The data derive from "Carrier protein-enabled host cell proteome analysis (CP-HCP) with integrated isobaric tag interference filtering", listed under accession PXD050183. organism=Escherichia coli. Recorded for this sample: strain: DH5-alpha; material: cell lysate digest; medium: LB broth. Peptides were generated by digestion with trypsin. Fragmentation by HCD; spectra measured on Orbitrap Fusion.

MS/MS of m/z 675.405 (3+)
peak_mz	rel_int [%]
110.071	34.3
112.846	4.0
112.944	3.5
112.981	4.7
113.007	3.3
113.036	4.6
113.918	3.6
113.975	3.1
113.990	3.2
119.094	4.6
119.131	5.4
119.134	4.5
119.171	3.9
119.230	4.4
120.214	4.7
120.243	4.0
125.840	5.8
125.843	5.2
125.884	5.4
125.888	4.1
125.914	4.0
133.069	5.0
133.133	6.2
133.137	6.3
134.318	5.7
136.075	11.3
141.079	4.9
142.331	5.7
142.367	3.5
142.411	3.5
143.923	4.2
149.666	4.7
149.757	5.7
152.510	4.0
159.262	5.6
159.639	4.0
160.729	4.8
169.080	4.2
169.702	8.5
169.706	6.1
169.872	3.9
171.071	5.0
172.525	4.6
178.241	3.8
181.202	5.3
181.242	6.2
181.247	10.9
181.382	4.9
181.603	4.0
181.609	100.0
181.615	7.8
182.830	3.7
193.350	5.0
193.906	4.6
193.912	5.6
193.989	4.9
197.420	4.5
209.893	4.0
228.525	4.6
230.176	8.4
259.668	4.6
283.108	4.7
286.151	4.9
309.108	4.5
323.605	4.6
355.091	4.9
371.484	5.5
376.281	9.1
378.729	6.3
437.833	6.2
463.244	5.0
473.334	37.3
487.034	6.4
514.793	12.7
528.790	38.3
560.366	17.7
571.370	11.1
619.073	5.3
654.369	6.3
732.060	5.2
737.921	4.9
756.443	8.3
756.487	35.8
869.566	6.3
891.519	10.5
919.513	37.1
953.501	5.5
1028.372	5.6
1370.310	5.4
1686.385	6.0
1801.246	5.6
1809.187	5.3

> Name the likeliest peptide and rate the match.
- (tmt)-LLDQGYHVIPVSPK(tmt) [0.99]

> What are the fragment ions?
ion	m/z
imm H	110.071
imm Y	136.075
y1	376.281
y2	473.334
b7 2+	528.790
y3	560.366
b3	571.370
b5	756.443
y5	756.487
y6	869.566
a6	891.519
b6	919.513